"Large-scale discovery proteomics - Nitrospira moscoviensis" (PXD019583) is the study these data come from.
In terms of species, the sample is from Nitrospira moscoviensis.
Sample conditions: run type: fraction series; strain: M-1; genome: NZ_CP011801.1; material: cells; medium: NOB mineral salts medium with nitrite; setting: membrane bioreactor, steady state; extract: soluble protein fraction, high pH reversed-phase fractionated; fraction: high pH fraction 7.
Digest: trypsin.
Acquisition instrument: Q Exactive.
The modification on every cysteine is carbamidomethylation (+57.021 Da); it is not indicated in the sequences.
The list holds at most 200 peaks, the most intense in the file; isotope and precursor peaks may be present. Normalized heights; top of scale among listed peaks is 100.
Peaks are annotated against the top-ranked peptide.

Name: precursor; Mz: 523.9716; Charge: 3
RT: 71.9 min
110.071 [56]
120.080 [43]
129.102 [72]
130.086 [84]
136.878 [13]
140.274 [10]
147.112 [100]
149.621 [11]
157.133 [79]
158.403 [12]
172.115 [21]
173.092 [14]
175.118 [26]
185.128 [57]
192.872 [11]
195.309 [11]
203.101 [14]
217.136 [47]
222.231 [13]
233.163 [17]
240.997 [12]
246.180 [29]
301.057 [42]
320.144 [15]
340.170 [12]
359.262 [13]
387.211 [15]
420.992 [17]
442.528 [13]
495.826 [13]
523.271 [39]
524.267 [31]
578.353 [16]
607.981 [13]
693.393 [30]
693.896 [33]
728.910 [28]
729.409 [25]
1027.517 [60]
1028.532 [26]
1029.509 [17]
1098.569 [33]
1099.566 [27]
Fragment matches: y1-18 (129.102), y1-17 (130.086), y1 (147.112), a2 (157.133), int. AT (173.092), b2 (185.128), y2 (246.180), y3 (359.262), y7^2 (387.211), y10^2 (578.353), y12^2 (693.393), y12^2+i (693.896), y13^2 (728.910), y13^2+i (729.409)
Likeliest peptide: LATELRLPMADLVK, probability 99%
Share of listed intensity explained: 47%
Cleavages seen: 7 of 13
From protein: Trigger factor (tig, A0A0K2G6S9)
Location: 393-406
Measured neutral mass: 1568.893 Da
Residues the ladder does not order: T3-E4, L5-L7, P8-D11